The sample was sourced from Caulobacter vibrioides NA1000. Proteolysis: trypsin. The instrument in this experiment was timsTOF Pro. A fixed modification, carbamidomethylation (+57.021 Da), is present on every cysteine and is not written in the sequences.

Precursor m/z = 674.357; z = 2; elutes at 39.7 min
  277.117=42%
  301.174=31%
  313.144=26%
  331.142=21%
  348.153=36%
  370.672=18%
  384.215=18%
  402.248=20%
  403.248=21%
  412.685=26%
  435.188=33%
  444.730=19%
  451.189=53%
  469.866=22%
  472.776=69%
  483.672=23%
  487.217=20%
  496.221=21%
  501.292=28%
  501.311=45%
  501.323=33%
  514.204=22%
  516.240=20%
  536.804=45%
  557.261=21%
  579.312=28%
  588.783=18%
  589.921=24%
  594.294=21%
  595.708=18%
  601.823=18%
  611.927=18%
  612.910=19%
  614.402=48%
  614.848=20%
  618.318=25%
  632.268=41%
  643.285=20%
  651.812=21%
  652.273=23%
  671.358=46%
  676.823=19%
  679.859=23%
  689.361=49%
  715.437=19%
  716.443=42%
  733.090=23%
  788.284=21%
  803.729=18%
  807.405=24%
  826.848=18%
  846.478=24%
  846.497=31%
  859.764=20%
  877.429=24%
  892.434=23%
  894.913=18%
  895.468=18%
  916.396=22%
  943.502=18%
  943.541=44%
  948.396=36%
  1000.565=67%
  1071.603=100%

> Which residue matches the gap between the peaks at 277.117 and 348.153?
The two peaks differ by 71.036; this matches alanine (A), residue mass 71.037.

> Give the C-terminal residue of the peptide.
It is arginine (R).

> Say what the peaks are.
y4	402.248
y5 +V	501.311
y6 +L	614.402
y7 +T	715.437
y8 +M	846.478
y9 +P	943.541
y10 +G	1000.565
y11 +A	1071.603
b2 +FE	277.117
b3 +A	348.153

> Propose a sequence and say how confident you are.
FEAGPMTLVVGAR [firm, 99%]

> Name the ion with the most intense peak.
At m/z 1071.603: y11, corresponding to the last 11 residues (AGPMTLVVGAR), charge 1+.

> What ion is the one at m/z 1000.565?
The peak at m/z 1000.565 is y10: the last 10 residues (GPMTLVVGAR), charge 1+.

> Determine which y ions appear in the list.
y4, y5, y6, y7, y8, y9, y10 and y11.

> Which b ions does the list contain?
b2 and b3.